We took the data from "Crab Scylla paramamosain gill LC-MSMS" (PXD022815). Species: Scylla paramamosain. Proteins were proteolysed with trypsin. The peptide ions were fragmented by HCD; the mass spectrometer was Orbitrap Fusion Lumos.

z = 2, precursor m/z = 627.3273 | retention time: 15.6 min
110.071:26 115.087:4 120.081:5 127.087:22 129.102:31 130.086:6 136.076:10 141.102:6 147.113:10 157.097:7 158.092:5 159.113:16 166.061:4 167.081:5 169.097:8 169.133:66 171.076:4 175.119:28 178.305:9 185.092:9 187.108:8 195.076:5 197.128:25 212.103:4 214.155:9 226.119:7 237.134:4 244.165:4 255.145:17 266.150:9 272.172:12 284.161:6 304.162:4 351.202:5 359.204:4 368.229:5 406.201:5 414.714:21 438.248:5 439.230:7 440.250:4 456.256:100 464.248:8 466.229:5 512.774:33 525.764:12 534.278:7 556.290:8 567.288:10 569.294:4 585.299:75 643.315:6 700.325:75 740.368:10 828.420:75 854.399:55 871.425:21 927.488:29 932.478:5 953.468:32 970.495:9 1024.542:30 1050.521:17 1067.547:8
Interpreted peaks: y1 +R 175.119; y2 +P 272.172; y3 +S 359.204; y4 +P 456.256; y5 +E 585.299; y6 +D 700.325; y7 +K 828.420; y7(2+) 414.714; y8 +V 927.488; y8(2+) 464.248; y9 +P 1024.542; y9(2+) 512.774; y10(2+) +S 556.290; y1-17 158.092; y2-17 255.145; y4-18 438.248; y4-17 439.230; y5-18 567.288; y7-17(2+) 406.201; b2-18 212.103; a1 115.087; int SP-28 157.097; int SP-18 167.081; int PV-28 169.133; int SP 185.092; int PV 197.128; int SPV-18 266.150; int SPV 284.161; int PVKD 440.250; int PVKDE 569.294
Plausible peptides:
1) [Carbamyl]-VSPVKDEPSPR (55%)
2) VSPVK[Carbamyl]DEPSPR (30%)
Organism: Scylla paramamosain